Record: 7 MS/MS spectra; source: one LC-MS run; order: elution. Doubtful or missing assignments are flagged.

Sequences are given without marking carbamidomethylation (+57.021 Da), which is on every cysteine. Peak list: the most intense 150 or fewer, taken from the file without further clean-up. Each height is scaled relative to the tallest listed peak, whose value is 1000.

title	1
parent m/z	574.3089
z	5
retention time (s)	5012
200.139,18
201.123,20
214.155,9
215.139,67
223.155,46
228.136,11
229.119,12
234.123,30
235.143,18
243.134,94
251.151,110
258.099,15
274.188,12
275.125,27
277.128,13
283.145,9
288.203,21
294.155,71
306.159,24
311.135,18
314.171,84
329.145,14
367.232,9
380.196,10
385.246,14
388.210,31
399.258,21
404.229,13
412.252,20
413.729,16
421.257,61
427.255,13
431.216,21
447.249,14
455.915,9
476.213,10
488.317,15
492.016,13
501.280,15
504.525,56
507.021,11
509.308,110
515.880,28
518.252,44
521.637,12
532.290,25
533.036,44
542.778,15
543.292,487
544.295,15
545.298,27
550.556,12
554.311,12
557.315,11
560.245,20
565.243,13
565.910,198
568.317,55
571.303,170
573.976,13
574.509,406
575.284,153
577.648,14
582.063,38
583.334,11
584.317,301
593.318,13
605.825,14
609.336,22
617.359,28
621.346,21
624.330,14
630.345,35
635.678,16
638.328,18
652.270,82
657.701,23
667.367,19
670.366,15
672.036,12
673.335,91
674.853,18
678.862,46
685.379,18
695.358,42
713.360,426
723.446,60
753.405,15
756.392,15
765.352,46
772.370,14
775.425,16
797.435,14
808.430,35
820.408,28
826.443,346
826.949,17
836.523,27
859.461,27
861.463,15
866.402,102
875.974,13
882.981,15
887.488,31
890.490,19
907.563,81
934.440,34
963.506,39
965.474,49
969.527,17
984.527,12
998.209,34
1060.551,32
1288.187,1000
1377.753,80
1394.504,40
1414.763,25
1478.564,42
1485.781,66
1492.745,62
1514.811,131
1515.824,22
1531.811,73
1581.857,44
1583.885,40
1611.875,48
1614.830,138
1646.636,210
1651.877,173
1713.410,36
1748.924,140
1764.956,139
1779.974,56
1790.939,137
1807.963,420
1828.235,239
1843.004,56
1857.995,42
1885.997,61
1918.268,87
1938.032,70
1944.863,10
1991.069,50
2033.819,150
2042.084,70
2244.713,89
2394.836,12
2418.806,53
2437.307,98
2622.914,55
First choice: [Carbamyl]-IHHLETRPAQRPLAGSPHLEYFVR (favoured)
Annotation: 274.188: y2+; 421.257: y3+; 584.317: y4+; 713.360: y5+; 826.443: y6+; 413.729: y6++; 963.506: y7+; 1060.551: y8+; 638.328: y11++; 1485.781: y13+; 1938.032: y17+; 969.527: y17++; 2437.307: y21+; 294.155: b2+; 431.216: b3+; 673.335: b5+; 1807.963: b16+; 635.678: b17+++; 2042.084: b18+; 404.229: y3-NH3+; 695.358: y5-H2O+; 808.430: y6-H2O+; 1790.939: b16-NH3+; 1779.974: a16+; 388.210: internal HHL

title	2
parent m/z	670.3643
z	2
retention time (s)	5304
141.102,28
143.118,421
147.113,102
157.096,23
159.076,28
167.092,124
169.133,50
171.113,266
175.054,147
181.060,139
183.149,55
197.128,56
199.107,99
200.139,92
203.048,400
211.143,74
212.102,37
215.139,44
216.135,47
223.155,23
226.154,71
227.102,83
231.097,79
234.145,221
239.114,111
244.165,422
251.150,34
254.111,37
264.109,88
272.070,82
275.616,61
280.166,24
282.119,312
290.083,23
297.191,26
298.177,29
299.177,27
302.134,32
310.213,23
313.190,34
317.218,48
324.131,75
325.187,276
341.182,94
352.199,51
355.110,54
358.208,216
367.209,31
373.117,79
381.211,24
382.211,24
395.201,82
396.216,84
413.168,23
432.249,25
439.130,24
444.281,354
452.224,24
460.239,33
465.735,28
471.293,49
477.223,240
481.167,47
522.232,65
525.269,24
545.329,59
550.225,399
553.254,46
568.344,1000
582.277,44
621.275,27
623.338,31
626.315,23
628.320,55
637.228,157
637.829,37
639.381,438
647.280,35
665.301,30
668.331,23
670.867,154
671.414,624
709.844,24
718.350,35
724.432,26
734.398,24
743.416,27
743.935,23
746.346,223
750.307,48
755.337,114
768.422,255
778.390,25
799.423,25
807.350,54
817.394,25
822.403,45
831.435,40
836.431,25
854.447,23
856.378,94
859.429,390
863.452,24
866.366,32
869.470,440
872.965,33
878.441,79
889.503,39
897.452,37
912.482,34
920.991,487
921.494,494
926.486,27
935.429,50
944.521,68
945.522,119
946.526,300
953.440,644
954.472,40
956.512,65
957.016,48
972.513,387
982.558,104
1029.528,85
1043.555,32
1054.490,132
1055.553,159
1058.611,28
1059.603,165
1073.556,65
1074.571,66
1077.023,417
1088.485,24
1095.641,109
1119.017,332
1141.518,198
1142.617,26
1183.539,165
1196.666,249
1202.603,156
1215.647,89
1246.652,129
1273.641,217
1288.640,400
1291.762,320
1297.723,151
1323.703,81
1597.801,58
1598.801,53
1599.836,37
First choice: [Carbamyl]-THLGETLTPLSK (outside chance)
Annotation: 147.113: y1+; 234.145: y2+; 444.281: y4+; 545.329: y5+; 945.522: y9+; 1058.611: y10+; 282.119: b2+; 395.201: b3+; 452.224: b4+; 216.135: y2-H2O+; 264.109: b2-H2O+; 878.441: b8-H2O+; 367.209: a3+

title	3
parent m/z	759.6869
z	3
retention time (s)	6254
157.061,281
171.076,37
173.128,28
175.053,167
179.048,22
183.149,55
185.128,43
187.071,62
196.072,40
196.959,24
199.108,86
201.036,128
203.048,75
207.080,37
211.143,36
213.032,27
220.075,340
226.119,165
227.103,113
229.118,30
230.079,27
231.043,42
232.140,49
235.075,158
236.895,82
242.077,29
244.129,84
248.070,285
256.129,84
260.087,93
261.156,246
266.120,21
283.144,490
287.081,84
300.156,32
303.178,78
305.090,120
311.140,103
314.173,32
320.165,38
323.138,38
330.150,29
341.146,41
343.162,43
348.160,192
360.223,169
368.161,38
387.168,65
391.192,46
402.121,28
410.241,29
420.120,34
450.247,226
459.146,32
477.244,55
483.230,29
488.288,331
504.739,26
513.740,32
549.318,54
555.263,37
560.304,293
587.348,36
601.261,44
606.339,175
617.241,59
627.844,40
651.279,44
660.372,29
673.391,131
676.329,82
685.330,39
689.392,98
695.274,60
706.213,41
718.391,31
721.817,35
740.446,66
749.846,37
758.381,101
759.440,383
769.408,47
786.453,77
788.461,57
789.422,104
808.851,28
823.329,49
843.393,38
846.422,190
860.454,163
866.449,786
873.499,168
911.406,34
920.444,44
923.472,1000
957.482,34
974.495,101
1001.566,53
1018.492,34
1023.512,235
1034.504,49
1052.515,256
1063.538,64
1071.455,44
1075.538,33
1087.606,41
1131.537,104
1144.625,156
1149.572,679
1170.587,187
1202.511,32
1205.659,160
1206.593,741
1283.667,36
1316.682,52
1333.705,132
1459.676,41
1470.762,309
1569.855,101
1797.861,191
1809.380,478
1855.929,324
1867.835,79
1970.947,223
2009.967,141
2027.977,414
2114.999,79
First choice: CSGN[Deamidated]GGGDVHQGFQSLLAEVNK via the M+2 peak (probable)
Taxon: Rattus norvegicus
Annotation: 261.156: y2+; 360.223: y3+; 560.304: y5+; 673.391: y6+; 873.499: y8+; 1001.566: y9+; 1205.659: y11+; 1333.705: y12+; 1470.762: y13+; 1569.855: y14+; 1855.929: y18+; 1970.947: y19+; 2027.977: y20+; 2114.999: y21+; 248.070: b2+; 305.090: b3+; 420.120: b4+; 706.213: b8+; 244.129: y2-NH3+; 1316.682: y12-NH3+; 2009.967: y20-H2O+; 287.081: b3-H2O+; 220.075: a2+; 230.079: internal GN[Deamidated]G; 242.077: internal SGN[Deamidated]-H2O; 260.087: internal SGN[Deamidated]; 300.156: internal AEV; 314.173: internal LAE; 343.162: internal EVN

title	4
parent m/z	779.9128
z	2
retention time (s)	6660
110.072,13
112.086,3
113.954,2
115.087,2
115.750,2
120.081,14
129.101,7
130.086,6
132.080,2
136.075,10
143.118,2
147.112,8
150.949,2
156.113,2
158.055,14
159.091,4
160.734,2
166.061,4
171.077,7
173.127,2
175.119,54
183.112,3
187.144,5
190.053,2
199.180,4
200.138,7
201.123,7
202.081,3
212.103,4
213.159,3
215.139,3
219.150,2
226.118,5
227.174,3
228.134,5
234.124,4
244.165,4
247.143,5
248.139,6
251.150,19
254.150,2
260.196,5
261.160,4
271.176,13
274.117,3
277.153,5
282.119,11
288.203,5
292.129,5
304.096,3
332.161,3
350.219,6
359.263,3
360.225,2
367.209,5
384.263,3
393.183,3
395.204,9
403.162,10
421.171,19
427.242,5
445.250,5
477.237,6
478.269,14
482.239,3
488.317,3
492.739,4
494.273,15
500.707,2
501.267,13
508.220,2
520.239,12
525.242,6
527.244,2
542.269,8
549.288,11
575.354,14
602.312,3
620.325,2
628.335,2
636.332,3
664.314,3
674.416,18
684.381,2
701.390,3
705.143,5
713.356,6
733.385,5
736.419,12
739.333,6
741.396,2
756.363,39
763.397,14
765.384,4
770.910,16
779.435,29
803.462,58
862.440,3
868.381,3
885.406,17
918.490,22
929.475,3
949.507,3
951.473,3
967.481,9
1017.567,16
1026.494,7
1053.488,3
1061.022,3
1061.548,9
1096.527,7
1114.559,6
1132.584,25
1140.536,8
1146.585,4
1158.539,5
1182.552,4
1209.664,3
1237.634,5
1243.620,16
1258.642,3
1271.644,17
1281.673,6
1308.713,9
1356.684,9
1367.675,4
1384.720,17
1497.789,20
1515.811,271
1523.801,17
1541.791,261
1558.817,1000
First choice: [Carbamyl]-NLRDVDEVSSLLR (probable)
Taxon: Rattus norvegicus
Annotation: 175.119: y1+; 288.203: y2+; 488.317: y4+; 575.354: y5+; 674.416: y6+; 803.462: y7+; 918.490: y8+; 1017.567: y9+; 1132.584: y10+; 701.390: y12++; 158.055: b1+; 427.242: b3+; 542.269: b4+; 756.363: b6+; 885.406: b7+; 492.739: b8++; 1158.539: b10+; 1271.644: b11+; 1384.720: b12+; 271.176: y2-NH3+; 384.263: y3-NH3+; 1114.559: y10-H2O+; 636.332: y11-NH3++; 525.242: b4-NH3+; 739.333: b6-NH3+; 868.381: b7-NH3+; 1053.488: b9-H2O+; 527.244: b9-H2O++; 1140.536: b10-H2O+; 1367.675: b12-NH3+; 1243.620: a11+; 770.910: prec-H2O++; 1558.817: prec+; 112.086: immonium R-NH3

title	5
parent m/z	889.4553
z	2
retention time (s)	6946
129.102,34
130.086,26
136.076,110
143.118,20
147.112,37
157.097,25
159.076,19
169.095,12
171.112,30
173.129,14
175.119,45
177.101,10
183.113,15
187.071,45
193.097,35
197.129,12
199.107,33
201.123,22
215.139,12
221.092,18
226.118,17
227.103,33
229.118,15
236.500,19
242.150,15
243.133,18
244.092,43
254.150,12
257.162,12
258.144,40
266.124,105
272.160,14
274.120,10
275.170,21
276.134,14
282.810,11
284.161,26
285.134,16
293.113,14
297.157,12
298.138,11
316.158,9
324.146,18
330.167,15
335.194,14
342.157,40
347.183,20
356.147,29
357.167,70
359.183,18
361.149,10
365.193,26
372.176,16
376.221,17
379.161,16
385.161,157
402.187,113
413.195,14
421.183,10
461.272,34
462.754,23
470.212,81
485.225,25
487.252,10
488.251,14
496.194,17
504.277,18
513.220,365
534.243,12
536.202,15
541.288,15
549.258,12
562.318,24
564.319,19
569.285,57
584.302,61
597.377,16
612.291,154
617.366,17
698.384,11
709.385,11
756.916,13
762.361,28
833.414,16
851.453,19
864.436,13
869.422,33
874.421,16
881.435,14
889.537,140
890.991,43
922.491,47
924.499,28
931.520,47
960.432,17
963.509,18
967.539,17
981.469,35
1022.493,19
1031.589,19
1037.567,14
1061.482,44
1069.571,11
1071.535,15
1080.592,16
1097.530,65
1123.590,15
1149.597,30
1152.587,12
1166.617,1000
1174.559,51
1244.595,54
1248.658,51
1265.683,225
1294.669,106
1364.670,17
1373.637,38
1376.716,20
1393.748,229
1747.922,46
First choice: [Carbamyl]-GFHQVPFASTVFIER (probable)
Annotation: 175.119: y1+; 564.319: y4+; 851.453: y7+; 922.491: y8+; 1069.571: y9+; 1166.617: y10+; 1265.683: y11+; 1393.748: y12+; 385.161: b3+; 513.220: b4+; 612.291: b5+; 1149.597: y10-NH3+; 1248.658: y11-NH3+; 1376.716: y12-NH3+; 496.194: b4-NH3+; 1097.530: b10-H2O+; 549.258: b10-H2O++; 357.167: a3+; 485.225: a4+; 159.076: internal AS; 173.129: internal TV-CO; 183.113: internal TV-H2O; 197.129: internal VP; 201.123: internal TV; 215.139: internal IE-CO; 243.133: internal IE; 266.124: internal HQ; 285.134: internal FH; 365.193: internal HQV; 413.195: internal FHQ; 461.272: internal TVFI

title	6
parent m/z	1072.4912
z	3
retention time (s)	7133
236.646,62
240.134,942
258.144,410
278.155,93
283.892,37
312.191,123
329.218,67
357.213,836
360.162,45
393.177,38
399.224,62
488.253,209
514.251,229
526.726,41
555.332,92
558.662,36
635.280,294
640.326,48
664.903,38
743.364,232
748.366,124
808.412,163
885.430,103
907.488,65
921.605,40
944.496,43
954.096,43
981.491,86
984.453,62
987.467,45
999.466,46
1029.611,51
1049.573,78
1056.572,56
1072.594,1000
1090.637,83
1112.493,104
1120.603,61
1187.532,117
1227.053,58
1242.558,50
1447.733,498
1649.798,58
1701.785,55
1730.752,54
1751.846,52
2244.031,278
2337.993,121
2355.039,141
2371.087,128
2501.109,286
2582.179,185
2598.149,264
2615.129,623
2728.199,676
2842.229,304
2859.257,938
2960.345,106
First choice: [Carbamyl]-TLVMLDEQGEQLDRVEEGMNHINQDMK (uncertain)
Annotation: 278.155: y2+; 393.177: y3+; 635.280: y5+; 748.366: y6+; 885.430: y7+; 999.466: y8+; 1187.532: y10+; 2371.087: y20+; 2615.129: y22+; 2728.199: y23+; 2859.257: y24+; 258.144: b2+; 357.213: b3+; 488.253: b4+; 1112.493: y9-H2O+; 2598.149: y22-NH3+; 2842.229: y24-NH3+; 240.134: b2-H2O+; 329.218: a3+

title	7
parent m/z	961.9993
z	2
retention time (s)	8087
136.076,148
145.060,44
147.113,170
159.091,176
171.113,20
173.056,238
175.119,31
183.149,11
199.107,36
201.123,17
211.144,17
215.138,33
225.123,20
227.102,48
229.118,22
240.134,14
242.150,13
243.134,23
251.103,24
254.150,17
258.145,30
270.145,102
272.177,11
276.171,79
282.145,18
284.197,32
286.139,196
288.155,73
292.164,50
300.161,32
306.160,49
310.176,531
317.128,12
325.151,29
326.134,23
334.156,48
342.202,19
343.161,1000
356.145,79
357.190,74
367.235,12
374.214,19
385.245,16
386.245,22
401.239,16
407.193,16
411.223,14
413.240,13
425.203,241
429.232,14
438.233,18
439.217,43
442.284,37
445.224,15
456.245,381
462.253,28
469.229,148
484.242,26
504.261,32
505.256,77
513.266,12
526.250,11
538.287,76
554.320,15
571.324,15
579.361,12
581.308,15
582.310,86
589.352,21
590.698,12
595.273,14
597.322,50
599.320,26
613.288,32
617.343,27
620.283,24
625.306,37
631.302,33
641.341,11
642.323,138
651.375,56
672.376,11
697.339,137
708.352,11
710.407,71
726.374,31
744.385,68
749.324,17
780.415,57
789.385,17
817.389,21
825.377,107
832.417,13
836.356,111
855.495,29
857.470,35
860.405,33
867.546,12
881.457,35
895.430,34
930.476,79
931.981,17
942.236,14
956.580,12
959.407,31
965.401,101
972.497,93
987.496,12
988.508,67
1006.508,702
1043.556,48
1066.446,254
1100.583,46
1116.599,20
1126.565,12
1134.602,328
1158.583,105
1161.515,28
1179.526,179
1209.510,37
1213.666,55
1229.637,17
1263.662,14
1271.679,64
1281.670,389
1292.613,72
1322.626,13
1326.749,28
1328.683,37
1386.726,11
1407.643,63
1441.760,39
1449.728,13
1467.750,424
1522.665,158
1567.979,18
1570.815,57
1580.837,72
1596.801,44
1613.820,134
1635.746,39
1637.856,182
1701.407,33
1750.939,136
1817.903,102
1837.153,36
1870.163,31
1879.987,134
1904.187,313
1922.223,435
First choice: [Carbamyl]-EIGLWFKPEELIDYK (probable)
Annotation: 147.113: y1+; 310.176: y2+; 425.203: y3+; 538.287: y4+; 651.375: y5+; 780.415: y6+; 1006.508: y8+; 1134.602: y9+; 1281.670: y10+; 641.341: y10++; 1467.750: y11+; 1580.837: y12+; 1637.856: y13+; 1750.939: y14+; 173.056: b1+; 286.139: b2+; 343.161: b3+; 456.245: b4+; 642.323: b5+; 789.385: b6+; 1613.820: b13+; 292.164: y2-H2O+; 407.193: y3-H2O+; 1116.599: y9-H2O+; 1263.662: y10-H2O+; 1449.728: y11-H2O+; 325.151: b3-H2O+; 438.233: b4-H2O+; 1126.565: b9-NH3+; 1596.801: b13-NH3+; 145.060: a1+; 258.145: a2+; 171.113: internal IG; 199.107: internal PE-CO; 201.123: internal ID-CO; 215.138: internal EL-CO; 225.123: internal EL-H2O; 227.102: internal PE; 229.118: internal ID; 243.134: internal EL; 276.171: internal FK; 284.197: internal IGL; 306.160: internal WF-CO; 334.156: internal WF; 342.202: internal LID; 356.145: internal PEE; 357.190: internal GLW; 462.253: internal WFK; 469.229: internal PEEL; 484.242: internal KPEE; 504.261: internal GLWF; 582.310: internal PEELI; 697.339: internal PEELID; 136.076: immonium Y; 159.091: immonium W

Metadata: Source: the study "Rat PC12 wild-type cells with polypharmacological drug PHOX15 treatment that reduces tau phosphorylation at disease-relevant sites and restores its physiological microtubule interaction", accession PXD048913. The sample comes from Rattus norvegicus. The study tests whether the 2-phenyloxazole compound PHOX15, which inhibits tau aggregation and the tau kinases GSK3β and Cdk5, changes protein levels and phosphorylation in neuronal cells. Neuronally differentiated rat PC12 cells were treated with PHOX15 or DMSO carrier and analysed by label-free proteomics and TiO2-enriched phosphoproteomics. The enzyme used for digestion was trypsin. Which instrument? Q Exactive.